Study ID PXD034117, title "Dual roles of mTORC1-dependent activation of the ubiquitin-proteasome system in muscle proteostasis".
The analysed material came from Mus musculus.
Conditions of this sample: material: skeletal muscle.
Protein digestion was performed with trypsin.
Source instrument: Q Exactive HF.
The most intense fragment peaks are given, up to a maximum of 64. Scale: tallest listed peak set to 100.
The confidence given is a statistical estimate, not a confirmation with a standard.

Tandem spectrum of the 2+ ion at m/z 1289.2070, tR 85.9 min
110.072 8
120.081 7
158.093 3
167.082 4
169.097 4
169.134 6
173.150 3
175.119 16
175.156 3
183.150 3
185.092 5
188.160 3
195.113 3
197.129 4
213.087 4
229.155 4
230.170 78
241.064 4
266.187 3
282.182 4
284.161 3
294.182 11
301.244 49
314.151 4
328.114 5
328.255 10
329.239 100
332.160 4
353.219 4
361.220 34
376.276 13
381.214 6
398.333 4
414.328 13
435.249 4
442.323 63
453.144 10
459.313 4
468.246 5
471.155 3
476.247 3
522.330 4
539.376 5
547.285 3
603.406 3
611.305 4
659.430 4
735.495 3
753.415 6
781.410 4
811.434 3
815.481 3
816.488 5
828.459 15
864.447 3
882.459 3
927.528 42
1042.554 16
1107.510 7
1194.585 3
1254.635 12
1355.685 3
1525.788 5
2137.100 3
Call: (+229.16)-VLPPVSTEGLTPDDVPALADSVR
Confidence in the match: very high
Close rivals: nothing close
Modifications: a TMT 6/10/11-plex tag on the N-terminus; Formula: C111[13C]4H190N27[15N]O38; Theoretical neutral mass: 2576.3900 Da; Precursor error: +3.6 ppm; Bond coverage: 14 of 22; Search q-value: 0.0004; Source protein: 1-acyl-sn-glycerol-3-phosphate acyltransferase alpha (Agpat1, O35083); Species: Mus musculus; Residues the ladder does not order: P4-V5, S6-E8, G9-L10, P12-D13, P16-L18, S21-V22
Peak annotations:
m/z 329.239: b1
m/z 230.170: intact tag
m/z 442.323: b2
m/z 301.244: a1
m/z 927.528: y9
m/z 361.220: y3
m/z 175.119: y1
m/z 1042.554: y10
m/z 828.459: y8
m/z 414.328: a2
m/z 1254.635: y12
m/z 294.182: internal-PPV
m/z 169.134: internal-PV-CO
m/z 381.214: internal-PPVS
m/z 185.092: internal-PD-CO
m/z 1525.788: y15
m/z 539.376: b3
m/z 468.246: internal-PALAD
m/z 328.114: internal-PDD
m/z 213.087: internal-PD
m/z 169.097: internal-PA
m/z 282.182: internal-PAL
m/z 353.219: internal-PALA
m/z 611.305: internal-PPVSTE
m/z 197.129: internal-PV
m/z 547.285: y5
m/z 195.113: internal-PP
m/z 811.434: y8-NH3
m/z 476.247: y4
m/z 158.093: y1-NH3
m/z 735.495: b5
m/z 284.161: internal-PVS
m/z 1355.685: y13